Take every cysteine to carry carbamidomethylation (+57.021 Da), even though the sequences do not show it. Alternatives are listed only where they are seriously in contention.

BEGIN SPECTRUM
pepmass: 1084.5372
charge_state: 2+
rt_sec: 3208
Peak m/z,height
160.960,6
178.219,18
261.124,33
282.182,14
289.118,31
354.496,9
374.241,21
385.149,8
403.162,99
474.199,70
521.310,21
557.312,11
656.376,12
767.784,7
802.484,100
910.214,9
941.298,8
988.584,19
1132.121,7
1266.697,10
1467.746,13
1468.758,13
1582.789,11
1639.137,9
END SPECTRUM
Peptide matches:
#1 (+26)-DFNALNSDYNSVPALFAGVK | low
Assignments:
- y4, 374.24
- y5, 521.31
- y8, 802.48
- y10, 988.58
- y14, 1467.75
- b2, 289.12
- b3, 403.16
- b4, 474.20
- b3-H2O, 385.15
- a2, 261.12
- internal PAL, 282.18
- internal PALFAG, 557.31
- y14 13C, 1468.76

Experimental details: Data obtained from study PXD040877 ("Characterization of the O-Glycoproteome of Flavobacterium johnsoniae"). The sample originates from Flavobacterium johnsoniae UW101. The sample: strain: UW101; extract: SDS-PAGE gel bands, trypsin digest. Proteins were proteolysed with trypsin. The data come from Orbitrap Fusion Lumos.